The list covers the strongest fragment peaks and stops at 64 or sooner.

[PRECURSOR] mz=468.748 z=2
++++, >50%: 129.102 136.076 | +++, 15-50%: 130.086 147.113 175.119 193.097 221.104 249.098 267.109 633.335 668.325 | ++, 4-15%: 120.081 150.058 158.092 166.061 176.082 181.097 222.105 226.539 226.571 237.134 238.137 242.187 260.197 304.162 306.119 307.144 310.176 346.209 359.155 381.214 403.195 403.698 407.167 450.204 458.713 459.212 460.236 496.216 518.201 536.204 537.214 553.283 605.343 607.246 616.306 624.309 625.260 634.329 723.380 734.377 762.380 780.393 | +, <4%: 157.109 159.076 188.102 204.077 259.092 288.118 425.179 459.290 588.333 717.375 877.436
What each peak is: no assignments
Top candidate: no peptide assigned

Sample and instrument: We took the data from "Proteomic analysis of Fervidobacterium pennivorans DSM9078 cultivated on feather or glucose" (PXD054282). Taxonomy: Fervidobacterium pennivorans DSM 9078. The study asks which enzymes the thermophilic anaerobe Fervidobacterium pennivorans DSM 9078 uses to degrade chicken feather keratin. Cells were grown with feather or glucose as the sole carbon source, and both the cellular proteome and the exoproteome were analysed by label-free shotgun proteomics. Recorded for this sample: strain: DSM 9078; genome: CP003260. The proteins had been digested by trypsin. Measurements were performed with Orbitrap Exploris 480 as the instrument.